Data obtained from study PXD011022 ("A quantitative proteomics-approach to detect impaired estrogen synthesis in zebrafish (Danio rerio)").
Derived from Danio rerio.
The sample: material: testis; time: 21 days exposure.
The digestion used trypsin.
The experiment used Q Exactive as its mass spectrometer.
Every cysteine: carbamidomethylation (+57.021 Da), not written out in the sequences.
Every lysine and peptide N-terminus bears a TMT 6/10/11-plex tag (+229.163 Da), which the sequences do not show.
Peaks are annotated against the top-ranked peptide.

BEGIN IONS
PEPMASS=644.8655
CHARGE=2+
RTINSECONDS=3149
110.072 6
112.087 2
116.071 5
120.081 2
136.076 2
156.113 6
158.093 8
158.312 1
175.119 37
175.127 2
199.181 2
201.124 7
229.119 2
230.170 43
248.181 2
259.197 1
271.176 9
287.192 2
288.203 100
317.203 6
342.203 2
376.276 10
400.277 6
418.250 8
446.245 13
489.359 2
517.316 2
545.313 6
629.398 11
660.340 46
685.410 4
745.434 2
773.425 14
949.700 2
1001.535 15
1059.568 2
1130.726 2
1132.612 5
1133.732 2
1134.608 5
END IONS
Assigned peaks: immonium R-NH3 112.087; y(1)-NH3 158.093; y(1) 175.119; internal EV-CO 201.124; internal EV 229.119; cleaved tag 230.170; y(2)-NH3 271.176; y(2) 288.203; b(1) 317.203; internal DLL 342.203; a(2) 418.250; b(2) 446.245; a(3) 517.316; b(3) 545.313; y(5) 629.398; b(4) 660.340; a(5) 745.434; b(5) 773.425; b(7) 1001.535
First choice: SEVDLLDIR (0.99)
Modifications: only the fixed ones; Molecular formula: C53[13C]4H98N13[15N]O19; Error: -5.6 ppm; Protein: Annexin (anxa5b, Q803A1); Residues: 273-281